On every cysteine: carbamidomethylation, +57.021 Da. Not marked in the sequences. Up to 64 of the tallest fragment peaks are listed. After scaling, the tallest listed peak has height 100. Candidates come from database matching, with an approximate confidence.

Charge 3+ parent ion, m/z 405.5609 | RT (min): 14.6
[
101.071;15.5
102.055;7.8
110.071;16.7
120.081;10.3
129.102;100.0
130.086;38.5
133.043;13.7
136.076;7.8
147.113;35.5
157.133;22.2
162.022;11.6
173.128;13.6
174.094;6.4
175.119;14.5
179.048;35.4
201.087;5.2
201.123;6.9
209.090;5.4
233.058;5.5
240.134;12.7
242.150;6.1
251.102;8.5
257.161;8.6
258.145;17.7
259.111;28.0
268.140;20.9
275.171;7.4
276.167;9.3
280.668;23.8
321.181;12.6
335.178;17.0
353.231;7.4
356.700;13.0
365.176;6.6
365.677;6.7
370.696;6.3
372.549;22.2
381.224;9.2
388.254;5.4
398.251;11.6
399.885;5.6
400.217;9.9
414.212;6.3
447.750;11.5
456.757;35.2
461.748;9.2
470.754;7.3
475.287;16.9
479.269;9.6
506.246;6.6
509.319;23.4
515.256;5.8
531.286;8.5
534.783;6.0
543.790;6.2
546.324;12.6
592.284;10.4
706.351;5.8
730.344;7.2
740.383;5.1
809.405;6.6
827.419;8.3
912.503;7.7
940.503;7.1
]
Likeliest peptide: [Gln->pyro-Glu]-QRLKCASLQK
Posterior probability: 0.99
Not ruled out: none close
Formula: C51H91N17O15S
Matched intensity: 51%
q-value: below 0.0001
Source protein: Albumin (ALB, P02768)
Location: 220-229
Organism: Homo sapiens
Labelled peaks:
- 101.071: imm Q
- 129.102: y1-18
- 130.086: y1-17
- 133.043: imm C(cam)
- 147.113: y1
- 257.161: y2-18
- 258.145: y2-17
- 268.140: b2
- 275.171: y2
- 335.178: b5^2
- 353.231: a3
- 370.696: b6^2
- 381.224: b3
- 388.254: y3
- 399.885: prec-17^3
- 400.217: internal ASLQ
- 414.212: b7^2
- 461.748: b8-18^2
- 470.754: b8^2
- 475.287: y4
- 509.319: b4
- 534.783: b9^2
- 546.324: y5
- 706.351: y6
- 740.383: b6
- 809.405: b7-18
- 827.419: b7
- 912.503: a8
- 940.503: b8

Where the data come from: This sample is of Homo sapiens origin. Recorded for this sample: material: right atrium biopsy; clinical group: mitral valve regurgitation; fraction: 6. The enzyme used for digestion was trypsin. Which instrument and fragmentation? Q Exactive and HCD.